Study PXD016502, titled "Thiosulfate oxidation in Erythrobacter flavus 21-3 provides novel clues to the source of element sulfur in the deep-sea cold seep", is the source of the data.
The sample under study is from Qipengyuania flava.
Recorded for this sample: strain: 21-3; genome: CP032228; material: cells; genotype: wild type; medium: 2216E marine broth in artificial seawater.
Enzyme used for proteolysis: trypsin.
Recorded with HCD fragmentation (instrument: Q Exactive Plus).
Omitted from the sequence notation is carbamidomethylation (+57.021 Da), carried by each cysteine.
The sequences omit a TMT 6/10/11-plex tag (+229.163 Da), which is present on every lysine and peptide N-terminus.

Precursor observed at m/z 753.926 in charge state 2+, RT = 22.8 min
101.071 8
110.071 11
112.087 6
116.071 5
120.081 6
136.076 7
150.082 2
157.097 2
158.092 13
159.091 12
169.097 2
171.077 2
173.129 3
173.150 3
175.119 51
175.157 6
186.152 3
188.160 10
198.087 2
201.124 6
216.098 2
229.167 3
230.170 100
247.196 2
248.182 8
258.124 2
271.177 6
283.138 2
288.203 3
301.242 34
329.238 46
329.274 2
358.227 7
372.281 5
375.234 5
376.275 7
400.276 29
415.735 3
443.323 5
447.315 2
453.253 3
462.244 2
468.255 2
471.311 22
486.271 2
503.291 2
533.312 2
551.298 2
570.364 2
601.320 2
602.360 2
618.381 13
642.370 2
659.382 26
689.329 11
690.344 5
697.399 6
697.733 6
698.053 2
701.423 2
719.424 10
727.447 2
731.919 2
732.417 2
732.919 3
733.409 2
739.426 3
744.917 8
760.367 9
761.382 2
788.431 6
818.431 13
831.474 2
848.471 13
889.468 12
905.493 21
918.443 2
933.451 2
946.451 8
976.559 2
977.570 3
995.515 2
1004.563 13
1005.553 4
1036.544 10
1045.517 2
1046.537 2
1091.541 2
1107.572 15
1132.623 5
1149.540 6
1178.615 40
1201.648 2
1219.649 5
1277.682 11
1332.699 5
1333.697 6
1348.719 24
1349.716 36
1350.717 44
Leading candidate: VAAFTEGVQSIR
Probability correct: 99%
PTMs: only the fixed ones; Molecular formula: C64[13C]4H112N17[15N]O20; Monoisotopic mass: 1505.8405 Da; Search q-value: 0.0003; Observed mass: 1505.837 Da; Order taken from the database: none
Assignments:
imm. Q 101.071
imm. R-NH3 112.087
imm. F 120.081
internal GV 157.097
y1-NH3 158.092
internal SI-CO 173.129
y1 175.119
internal QS-H2O 198.087
internal SI 201.124
internal QS 216.098
whole tag 230.170
y2-NH3 271.177
y2 288.203
a1 301.242
b1 329.238
a2 372.281
y3 375.234
b2 400.276
a3 443.323
b3 471.311
y4-NH3 486.271
y4 503.291
y5 602.360
b4 618.381
y6 659.382
b5-H2O 701.423
b5 719.424
prec-H2O^2 744.917
y7 788.431
b6 848.471
y8 889.468
b7 905.493
a8 976.559
b8 1004.563
y9 1036.544
y10 1107.572
b9 1132.623
y11 1178.615
b10-H2O 1201.648
b10 1219.649